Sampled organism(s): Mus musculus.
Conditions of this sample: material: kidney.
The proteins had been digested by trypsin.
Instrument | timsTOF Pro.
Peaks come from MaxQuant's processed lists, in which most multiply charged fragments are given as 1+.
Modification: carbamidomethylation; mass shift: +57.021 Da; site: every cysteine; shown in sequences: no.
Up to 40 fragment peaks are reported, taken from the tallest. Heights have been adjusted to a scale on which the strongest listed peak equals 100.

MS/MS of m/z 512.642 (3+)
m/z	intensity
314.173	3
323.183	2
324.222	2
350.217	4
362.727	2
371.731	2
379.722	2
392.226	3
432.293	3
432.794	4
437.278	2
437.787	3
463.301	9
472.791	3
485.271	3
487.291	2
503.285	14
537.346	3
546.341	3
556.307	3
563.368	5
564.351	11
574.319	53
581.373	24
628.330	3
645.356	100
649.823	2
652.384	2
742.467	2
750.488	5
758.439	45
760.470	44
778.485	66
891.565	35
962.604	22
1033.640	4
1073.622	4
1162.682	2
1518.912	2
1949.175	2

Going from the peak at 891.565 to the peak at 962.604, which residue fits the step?
The spacing comes out at 71.039. That corresponds to alanine (A), residue mass 71.037.

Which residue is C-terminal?
Lysine (K)

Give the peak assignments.
y4 503.29 | y5 574.32 | y6 645.36 | y6(2+) 323.18 | y7 758.44 | y7(2+) 379.72 | y9 1073.62 | b3 350.22 | b4 463.30 | b5 564.35 | b6 778.49 | b7 891.57 | b8 962.60 | b9 1033.64 | b10 1162.68 | y4-H2O 485.27 | y5-H2O 556.31 | y6-NH3 628.33 | y6-H2O(2+) 314.17 | b5-H2O 546.34 | b6-H2O 760.47 | b7-H2O(2+) 437.28 | a6 750.49

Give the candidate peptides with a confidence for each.
VHILTK[hydroxyisobutyryl]LAAELNK (90%)

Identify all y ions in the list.
y4, y5, y6, y7 and y9.

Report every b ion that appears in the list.
b3, b4, b5, b6, b7, b8, b9 and b10.